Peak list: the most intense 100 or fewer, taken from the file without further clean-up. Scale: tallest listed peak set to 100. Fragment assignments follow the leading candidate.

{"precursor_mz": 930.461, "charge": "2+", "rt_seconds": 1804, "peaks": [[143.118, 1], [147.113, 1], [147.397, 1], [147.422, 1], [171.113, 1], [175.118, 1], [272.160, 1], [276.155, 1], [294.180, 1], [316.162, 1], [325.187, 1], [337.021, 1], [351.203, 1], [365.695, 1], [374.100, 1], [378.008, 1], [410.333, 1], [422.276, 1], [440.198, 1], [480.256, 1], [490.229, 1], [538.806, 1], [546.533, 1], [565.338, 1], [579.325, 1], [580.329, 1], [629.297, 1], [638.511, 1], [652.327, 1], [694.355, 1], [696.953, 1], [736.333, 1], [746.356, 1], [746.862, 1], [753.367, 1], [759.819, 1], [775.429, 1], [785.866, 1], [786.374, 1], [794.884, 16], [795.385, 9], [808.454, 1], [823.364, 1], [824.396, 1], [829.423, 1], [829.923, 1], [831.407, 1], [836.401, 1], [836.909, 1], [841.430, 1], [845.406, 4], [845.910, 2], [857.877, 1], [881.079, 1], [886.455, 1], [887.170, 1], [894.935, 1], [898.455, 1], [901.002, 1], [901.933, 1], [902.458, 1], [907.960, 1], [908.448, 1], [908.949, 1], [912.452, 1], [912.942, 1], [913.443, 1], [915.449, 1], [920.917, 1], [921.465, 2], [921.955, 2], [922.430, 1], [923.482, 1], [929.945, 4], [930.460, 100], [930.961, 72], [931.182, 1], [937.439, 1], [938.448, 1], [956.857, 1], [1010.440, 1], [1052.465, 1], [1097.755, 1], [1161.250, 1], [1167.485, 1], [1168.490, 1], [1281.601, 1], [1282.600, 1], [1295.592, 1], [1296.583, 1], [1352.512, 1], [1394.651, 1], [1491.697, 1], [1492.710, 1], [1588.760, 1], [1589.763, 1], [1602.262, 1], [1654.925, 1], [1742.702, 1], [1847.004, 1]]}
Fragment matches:
mz,ion
143.118,a2+
171.113,b2+
175.118,y1+
272.160,b3+
294.180,internal-PPV
316.162,y3-NH3+
351.203,b4-H2O+
422.276,internal-PPVK
480.256,y4+
565.338,b6+
579.325,y5+
580.329,y5+ M+1
652.327,internal-PPVKDD
694.355,y6+
746.356,y13++
746.862,y13++ M+1
786.374,y14-NH3++
794.884,y14++
795.385,y14++ M+1
808.454,b8+
836.401,y15-H2O++
836.909,y15-H2O++ M+1
845.406,y15++
845.910,y15++ M+1
894.935,y16++
921.465,parent-H2O++
921.955,parent-NH3++
923.482,b9+
930.460,parent++
930.961,parent++ M+1
937.439,y8+
938.448,y8+ M+1
1052.465,y9+
1167.485,y10+
1168.490,y10+ M+1
1281.601,b12+
1282.600,b12+ M+1
1295.592,y11+
1394.651,y12+
1491.697,y13+
1492.710,y13+ M+1
1588.760,y14+
1589.763,y14+ M+1
Match: AVTPPVKDDNEDVFSAR [0.99]
Mods: none
Molecular formula: C80H126N22O29
Calculated mass: 1858.9061 Da
Matched intensity: 93%
Cleavages seen: 13 of 16
Observed mass: 1858.907 Da

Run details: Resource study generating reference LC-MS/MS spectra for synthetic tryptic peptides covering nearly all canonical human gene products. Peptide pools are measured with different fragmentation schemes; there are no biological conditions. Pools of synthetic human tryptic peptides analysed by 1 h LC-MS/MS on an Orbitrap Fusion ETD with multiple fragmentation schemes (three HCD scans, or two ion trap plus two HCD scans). Sample details: run type: standard. Fragmented using HCD. Sample: chemically synthesised peptides.